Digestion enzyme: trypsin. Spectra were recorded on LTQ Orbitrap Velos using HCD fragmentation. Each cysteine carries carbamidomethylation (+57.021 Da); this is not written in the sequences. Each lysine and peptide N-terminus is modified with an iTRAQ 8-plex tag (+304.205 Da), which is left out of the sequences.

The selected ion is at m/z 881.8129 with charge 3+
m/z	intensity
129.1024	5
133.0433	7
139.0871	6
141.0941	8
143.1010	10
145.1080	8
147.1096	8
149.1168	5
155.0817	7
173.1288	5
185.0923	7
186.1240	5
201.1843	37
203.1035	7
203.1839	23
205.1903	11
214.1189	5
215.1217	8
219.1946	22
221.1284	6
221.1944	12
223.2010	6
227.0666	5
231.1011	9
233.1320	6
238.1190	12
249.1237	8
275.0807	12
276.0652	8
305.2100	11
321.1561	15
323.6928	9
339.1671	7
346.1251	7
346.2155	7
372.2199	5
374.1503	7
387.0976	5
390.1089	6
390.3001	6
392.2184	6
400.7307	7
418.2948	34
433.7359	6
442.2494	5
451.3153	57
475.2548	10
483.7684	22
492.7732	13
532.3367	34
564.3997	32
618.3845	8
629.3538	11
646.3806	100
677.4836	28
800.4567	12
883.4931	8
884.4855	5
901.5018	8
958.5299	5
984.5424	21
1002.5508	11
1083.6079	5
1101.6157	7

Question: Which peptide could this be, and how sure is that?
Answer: LNNPGTTVFTEDCNVLLK
How sure: 99%
Also possible: none close

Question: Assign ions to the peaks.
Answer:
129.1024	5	?
133.0433	7	imm(C(cam))
139.0871	6	?
141.0941	8	?
143.1010	10	?
145.1080	8	?
147.1096	8	?
149.1168	5	?
155.0817	7	int. PG
173.1288	5	?
185.0923	7	int. TT-H2O
186.1240	5	int. NV-CO
201.1843	37	?
203.1035	7	int. TT
203.1839	23	?
205.1903	11	?
214.1189	5	int. NV
215.1217	8	?
219.1946	22	?
221.1284	6	int. FT-CO
221.1944	12	?
223.2010	6	?
227.0666	5	?
231.1011	9	int. TE
233.1320	6	?
238.1190	12	?
249.1237	8	int. FT
275.0807	12	int. CN
276.0652	8	int. DC
305.2100	11	cleaved tag
321.1561	15	?
323.6928	9	?
339.1671	7	?
346.1251	7	int. TED
346.2155	7	?
372.2199	5	?
374.1503	7	int. CNV
387.0976	5	?
390.1089	6	int. DCN
390.3001	6	a1
392.2184	6	?
400.7307	7	?
418.2948	34	b1
433.7359	6	?
442.2494	5	?
451.3153	57	y1
475.2548	10	?
483.7684	22	?
492.7732	13	?
532.3367	34	b2
564.3997	32	y2
618.3845	8	a3
629.3538	11	b3-NH3
646.3806	100	b3
677.4836	28	y3
800.4567	12	b5
883.4931	8	b6-H2O
884.4855	5	b6-H2O M+1
901.5018	8	b6
958.5299	5	?
984.5424	21	b7-H2O
1002.5508	11	b7
1083.6079	5	b8-H2O
1101.6157	7	b8

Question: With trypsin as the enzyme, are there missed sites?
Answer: No missed cleavages.